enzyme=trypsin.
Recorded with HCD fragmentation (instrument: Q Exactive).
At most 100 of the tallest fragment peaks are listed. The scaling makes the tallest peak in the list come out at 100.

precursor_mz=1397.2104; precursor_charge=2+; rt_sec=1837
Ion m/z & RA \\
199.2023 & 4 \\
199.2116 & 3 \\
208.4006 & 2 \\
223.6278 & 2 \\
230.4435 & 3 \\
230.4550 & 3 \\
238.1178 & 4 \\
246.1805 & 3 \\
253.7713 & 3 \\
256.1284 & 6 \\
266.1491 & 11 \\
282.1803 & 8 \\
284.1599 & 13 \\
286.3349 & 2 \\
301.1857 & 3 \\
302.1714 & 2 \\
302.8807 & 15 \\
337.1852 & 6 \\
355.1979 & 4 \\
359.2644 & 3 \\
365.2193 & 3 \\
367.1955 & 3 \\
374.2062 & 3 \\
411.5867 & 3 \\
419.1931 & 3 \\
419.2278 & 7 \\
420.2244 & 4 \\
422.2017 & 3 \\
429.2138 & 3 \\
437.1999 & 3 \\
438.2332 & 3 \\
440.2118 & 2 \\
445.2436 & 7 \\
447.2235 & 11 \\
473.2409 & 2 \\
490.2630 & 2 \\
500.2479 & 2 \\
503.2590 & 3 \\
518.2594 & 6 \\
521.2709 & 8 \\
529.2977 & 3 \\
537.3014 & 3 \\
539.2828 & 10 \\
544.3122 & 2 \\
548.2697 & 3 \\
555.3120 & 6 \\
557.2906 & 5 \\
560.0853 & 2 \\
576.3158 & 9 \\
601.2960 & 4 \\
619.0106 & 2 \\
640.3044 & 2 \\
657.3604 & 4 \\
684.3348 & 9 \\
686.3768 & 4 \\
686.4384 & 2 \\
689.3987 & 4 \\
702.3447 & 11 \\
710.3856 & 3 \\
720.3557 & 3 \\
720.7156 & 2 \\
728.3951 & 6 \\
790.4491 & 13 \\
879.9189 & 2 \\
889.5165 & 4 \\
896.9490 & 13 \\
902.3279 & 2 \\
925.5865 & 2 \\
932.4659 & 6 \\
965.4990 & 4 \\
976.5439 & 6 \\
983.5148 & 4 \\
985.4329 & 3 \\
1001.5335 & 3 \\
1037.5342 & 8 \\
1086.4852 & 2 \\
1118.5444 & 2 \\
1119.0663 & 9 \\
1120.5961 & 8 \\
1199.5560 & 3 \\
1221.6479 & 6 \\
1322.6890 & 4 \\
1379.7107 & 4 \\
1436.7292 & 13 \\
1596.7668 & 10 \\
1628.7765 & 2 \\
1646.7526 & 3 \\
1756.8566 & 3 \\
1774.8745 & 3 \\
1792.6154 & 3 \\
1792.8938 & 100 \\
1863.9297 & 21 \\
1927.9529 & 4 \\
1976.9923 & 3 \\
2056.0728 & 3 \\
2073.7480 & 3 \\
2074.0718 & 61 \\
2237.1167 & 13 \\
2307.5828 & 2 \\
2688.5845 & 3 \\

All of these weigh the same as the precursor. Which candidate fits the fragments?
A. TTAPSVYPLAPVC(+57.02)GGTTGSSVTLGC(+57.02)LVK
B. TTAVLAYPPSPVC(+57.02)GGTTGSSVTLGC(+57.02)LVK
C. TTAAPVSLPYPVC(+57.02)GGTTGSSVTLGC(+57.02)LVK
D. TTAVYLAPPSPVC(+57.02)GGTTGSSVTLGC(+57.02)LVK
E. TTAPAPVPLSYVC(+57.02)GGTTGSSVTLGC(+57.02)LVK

The answer is A, TTAPSVYPLAPVC(+57.02)GGTTGSSVTLGC(+57.02)LVK.

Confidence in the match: 0.99
Identified fragments:
y2	246.1805
y3	359.2644
y5	576.3158
y6	689.3987
y7	790.4491
y8	889.5165
y9	976.5439
y11	1120.5961
y12	1221.6479
y13	1322.6890
y14	1379.7107
y15	1436.7292
y16	1596.7668
y18	1792.8938
y18^2+	896.9490
y19	1863.9297
y19^2+	932.4659
y20	1976.9923
y21	2074.0718
y21^2+	1037.5342
y22	2237.1167
y22^2+	1119.0663
b6	557.2906
b7	720.3557
b10	1001.5335
y18-H2O	1774.8745
y21-H2O	2056.0728
b3-H2O	256.1284
b5-H2O	440.2118
b6-H2O	539.2828
b7-H2O	702.3447
b10-H2O	983.5148
a6	529.2977
int(PSV-H2O)	266.1491
int(PLA)	282.1803
int(PSV)	284.1599
int(APSV)	355.1979
int(YPL)	374.2062
int(YPLA)	445.2436
int(PSVY)	447.2235
int(PSVYPL)	657.3604